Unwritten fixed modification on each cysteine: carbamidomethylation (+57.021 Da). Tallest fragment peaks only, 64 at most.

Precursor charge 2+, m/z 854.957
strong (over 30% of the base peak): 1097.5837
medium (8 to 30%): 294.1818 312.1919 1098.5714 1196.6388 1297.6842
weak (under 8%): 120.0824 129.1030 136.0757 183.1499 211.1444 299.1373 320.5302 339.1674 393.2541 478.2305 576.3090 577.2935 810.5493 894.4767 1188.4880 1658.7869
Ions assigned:
1097.5837: y9
1196.6388: y10 +V
1297.6842: y11 +T
299.1373: b3 +NSP
183.1499: PL-CO internal
211.1444: PL internal
294.1818: PLT-H2O internal
312.1919: PLT internal
120.0824: imm(F)
Leading candidate: NSPLTVPMFLSLFSR
Confidence: 85%
Alternatives: -
Molecular formula: C79H125N19O21S
Observed mass: 1707.899 Da
Order not fixed by the main ion series: N1-P3, P7-R15

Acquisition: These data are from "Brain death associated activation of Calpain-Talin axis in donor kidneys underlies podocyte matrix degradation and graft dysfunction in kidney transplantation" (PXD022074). Sample species: Homo sapiens. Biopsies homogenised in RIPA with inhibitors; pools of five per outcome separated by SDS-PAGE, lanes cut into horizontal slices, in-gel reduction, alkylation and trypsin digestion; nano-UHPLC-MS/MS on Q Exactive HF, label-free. Experimental condition: run type: fraction series; material: kidney cortex biopsy, pooled; fraction: gel slice 04. The digestion used trypsin. The spectra were recorded on Q Exactive HF.